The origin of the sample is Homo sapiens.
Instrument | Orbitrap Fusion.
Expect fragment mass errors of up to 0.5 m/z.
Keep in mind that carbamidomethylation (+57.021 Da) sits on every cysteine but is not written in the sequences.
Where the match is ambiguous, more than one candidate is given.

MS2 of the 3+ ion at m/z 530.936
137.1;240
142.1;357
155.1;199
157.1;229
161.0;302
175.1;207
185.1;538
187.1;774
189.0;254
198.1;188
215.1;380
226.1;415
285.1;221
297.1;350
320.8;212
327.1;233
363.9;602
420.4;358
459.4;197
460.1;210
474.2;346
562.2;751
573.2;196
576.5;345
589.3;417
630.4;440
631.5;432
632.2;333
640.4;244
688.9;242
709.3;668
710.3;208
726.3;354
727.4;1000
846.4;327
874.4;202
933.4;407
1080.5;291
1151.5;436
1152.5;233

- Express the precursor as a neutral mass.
  Applying (m/z − 1.00728) × 3 yields 1589.786 Da.

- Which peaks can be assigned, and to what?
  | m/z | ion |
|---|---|
| 185.1 | y1+ +R[+10.0083] |
| 562.2 | y4+ +TFE |
| 709.3 | y5+ +F |
| 846.4 | y6+ +H |
| 933.4 | y7+ +S |
| 1080.5 | y8+ +F |
| 1151.5 | y9+ +A |
| 576.5 | y9++ |
| 640.4 | y10++ +Q |
| 688.9 | y11++ +P |
| 215.1 | b2+ +LT |
| 297.1 | y2-NH3+ |
| 198.1 | b2-NH3+ |
| 320.8 | b6-H2O++ |
| 727.4 | b7-H2O+ |
| 630.4 | b11-H2O++ |
| 187.1 | a2+ |
| 710.3 | y5+ M+1 |
| 1152.5 | y9+ M+1 |

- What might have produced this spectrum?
  LTPQAFSHFTFER[+10.0083]
Confidence in the match: very strong

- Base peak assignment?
  m/z 727.4 represents b7-H2O+, namely the first 7 residues (LTPQAFS), charge 1+ after loss of water.

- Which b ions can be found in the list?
  b2.